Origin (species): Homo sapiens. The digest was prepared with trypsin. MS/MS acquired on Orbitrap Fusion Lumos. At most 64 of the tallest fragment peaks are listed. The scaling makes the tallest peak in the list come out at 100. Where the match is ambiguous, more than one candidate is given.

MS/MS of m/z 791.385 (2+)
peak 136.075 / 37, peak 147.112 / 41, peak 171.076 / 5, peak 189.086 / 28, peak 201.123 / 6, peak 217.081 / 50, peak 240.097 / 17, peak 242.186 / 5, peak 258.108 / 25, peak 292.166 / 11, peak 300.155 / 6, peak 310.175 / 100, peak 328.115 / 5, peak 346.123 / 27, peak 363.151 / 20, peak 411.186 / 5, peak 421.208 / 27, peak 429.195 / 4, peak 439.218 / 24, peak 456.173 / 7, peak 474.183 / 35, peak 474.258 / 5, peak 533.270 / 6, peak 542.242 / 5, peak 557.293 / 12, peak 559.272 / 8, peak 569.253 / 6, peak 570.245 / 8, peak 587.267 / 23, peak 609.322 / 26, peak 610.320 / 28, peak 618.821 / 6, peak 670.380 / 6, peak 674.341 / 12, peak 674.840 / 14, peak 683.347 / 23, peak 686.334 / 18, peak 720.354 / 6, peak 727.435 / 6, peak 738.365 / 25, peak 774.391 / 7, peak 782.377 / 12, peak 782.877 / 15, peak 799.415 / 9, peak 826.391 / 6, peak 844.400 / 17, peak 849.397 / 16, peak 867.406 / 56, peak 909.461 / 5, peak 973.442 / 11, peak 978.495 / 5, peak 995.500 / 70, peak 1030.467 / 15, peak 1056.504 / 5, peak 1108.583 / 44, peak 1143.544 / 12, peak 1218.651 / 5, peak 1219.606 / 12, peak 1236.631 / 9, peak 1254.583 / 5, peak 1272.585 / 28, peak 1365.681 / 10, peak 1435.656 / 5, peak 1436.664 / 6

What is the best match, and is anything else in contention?
- SEEQLKEEGIEYK (confidence 99%)

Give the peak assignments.
y1 at 147.112 | y2 at 310.175 | y3 at 439.218 | y5 at 609.322 | y6 at 738.365 | y7 at 867.406 | y8 at 995.500 | y9 at 1108.583 | y10 at 1236.631 | y10++ at 618.821 | y11 at 1365.681 | y11++ at 683.347 | b2 at 217.081 | b3 at 346.123 | b4 at 474.183 | b5 at 587.267 | b7 at 844.400 | b8 at 973.442 | b9 at 1030.467 | b10 at 1143.544 | b11 at 1272.585 | b12 at 1435.656 | y2-H2O at 292.166 | y3-H2O at 421.208 | y6-H2O at 720.354 | y7-H2O at 849.397 | y10-NH3 at 1219.606 | y11-H2O++ at 674.341 | y11-NH3++ at 674.840 | b3-H2O at 328.115 | b4-H2O at 456.173 | b5-H2O at 569.253 | b5-NH3 at 570.245 | b7-H2O at 826.391 | b11-H2O at 1254.583 | a2 at 189.086 | a5 at 559.272 | precursor-H2O++ at 782.377 | precursor-NH3++ at 782.877 | int. EQ-H2O at 240.097 | int. LK at 242.186 | int. EQ at 258.108 | int. EGI at 300.155 | int. EEGI at 429.195 | imm. Y at 136.075 | b12 iso1 at 1436.664

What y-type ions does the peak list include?
y1, y2, y3, y5, y6, y7, y8, y9, y10 and y11.

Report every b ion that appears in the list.
b2, b3, b4, b5, b7, b8, b9, b10, b11 and b12.

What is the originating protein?
Dihydrolipoyl dehydrogenase, mitochondrial (DLD, P09622), residues 405 to 417.

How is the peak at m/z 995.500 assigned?
mz=995.500; ion=y8; description=the last 8 residues (KEEGIEYK), charge 1+